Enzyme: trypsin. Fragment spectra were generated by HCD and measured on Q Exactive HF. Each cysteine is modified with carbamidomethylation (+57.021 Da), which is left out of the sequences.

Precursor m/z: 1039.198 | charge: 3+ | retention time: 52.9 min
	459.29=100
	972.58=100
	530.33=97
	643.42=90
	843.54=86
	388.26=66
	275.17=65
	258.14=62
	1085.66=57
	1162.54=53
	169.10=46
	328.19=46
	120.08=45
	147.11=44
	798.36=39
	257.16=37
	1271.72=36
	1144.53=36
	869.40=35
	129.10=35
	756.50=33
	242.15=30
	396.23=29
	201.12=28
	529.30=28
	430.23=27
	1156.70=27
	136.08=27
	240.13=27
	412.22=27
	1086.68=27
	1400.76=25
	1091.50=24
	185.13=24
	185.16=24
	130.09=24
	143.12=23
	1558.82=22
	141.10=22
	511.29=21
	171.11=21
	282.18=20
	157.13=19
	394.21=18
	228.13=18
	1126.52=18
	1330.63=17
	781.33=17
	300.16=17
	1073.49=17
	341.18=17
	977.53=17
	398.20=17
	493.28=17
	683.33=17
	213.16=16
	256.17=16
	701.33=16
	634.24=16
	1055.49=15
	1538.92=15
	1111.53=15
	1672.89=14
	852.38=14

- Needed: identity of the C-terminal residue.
  That is lysine (K).

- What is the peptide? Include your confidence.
  GLSTAVGDEGGFAPALNGTEDALESILAAIQK (99%)

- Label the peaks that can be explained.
  147.11 -> y1, 275.17 -> y2, 388.26 -> y3, 459.29 -> y4, 530.33 -> y5, 643.42 -> y6, 756.50 -> y7, 843.54 -> y8, 972.58 -> y9, 1085.66 -> y10, 1156.70 -> y11, 1271.72 -> y12, 1400.76 -> y13, 1558.82 -> y15, 1672.89 -> y16, 977.53 -> y19(2+), 171.11 -> b2, 258.14 -> b3, 430.23 -> b5, 529.30 -> b6, 1091.50 -> b12, 1162.54 -> b13, 1330.63 -> b15, 129.10 -> y1-H2O, 130.09 -> y1-NH3, 257.16 -> y2-H2O, 240.13 -> b3-H2O, 341.18 -> b4-H2O, 412.22 -> b5-H2O, 511.29 -> b6-H2O, 683.33 -> b8-H2O, 869.40 -> b10-H2O, 1073.49 -> b12-H2O, 1144.53 -> b13-H2O, 143.12 -> a2, 141.10 -> int(AP-CO), 157.13 -> int(AL-CO), 169.10 -> int(AP), 185.13 -> int(AL), 201.12 -> int(LS), 228.13 -> int(LN), 242.15 -> int(IQ), 256.17 -> int(LAA), 282.18 -> int(PAL), 300.16 -> int(DAL), 396.23 -> int(PALN), 120.08 -> immonium F

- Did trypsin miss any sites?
  None were missed.

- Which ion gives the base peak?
  Identity of m/z 459.29: y4 - the last 4 residues (AIQK), charge 1+.

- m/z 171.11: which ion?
  Peak at m/z 171.11, assigned b2: the first 2 residues (GL), charge 1+.

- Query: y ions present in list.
  y1, y2, y3, y4, y5, y6, y7, y8, y9, y10, y11, y12, y13, y15, y16 and y19.